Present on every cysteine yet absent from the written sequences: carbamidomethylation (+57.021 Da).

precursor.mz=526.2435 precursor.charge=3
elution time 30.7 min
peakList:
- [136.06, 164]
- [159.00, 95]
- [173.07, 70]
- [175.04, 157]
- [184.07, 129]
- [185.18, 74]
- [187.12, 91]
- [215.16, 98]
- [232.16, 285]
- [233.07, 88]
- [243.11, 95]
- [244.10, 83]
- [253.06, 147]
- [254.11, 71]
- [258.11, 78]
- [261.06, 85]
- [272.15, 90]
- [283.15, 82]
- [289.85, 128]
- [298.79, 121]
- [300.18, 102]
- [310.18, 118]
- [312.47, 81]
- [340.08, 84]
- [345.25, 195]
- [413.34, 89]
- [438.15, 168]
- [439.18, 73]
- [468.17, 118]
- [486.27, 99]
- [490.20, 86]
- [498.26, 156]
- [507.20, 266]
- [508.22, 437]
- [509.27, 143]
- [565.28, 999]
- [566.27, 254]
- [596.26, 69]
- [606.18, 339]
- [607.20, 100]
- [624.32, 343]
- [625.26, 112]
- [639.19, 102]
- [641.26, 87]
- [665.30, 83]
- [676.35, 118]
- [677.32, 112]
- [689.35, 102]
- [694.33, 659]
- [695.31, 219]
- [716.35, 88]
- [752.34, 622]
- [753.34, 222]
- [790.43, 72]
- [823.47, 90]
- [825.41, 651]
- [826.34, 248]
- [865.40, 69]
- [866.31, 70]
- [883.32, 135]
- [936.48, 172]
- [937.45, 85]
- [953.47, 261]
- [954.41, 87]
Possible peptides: {"DHGQSVQMEGYLGR": 0.99}
Modified residues: none
Chemical formula: C65H101N21O23S
Mass error: -0.8 ppm
Explained intensity: 71%
Bonds covered: 11 of 13
Protein's organism: Homo sapiens
Order not fixed by the main ion series: D1-H2, S5-V6
Identified fragments: 136.06 -> imm(Y) | 173.07 -> y3++ | 175.04 -> y1 | 232.16 -> y2 | 253.06 -> b2 | 283.15 -> y5++ | 310.18 -> b3 | 345.25 -> y3 | 413.34 -> y7++ | 438.15 -> b4 | 507.20 -> b5-H2O or b9++ | 508.22 -> y4 | 509.27 -> y4 isotope | 565.28 -> y5 | 566.27 -> y5 isotope | 596.26 -> a6 | 606.18 -> b6-H2O | 624.32 -> b6 | 625.26 -> b6 isotope | 676.35 -> y6-H2O | 694.33 -> y6 | 695.31 -> y6 isotope | 752.34 -> b7 | 753.34 -> b7 isotope | 825.41 -> y7 | 826.34 -> y7 isotope | 865.40 -> b8-H2O | 866.31 -> b8-NH3 | 883.32 -> b8 | 953.47 -> y8 | 954.41 -> y8 isotope

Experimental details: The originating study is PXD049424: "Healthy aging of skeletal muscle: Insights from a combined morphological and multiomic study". The sample originates from Homo sapiens. Conditions of this sample: material: skeletal muscle biopsy; clinical group: healthy (no neuromuscular disorder); extract: whole tissue protein lysate, tryptic digest. Proteins were proteolysed with trypsin. Measured on Orbitrap Fusion Lumos (HCD). Low-resolution MS/MS; allow 0.5 m/z on fragment masses.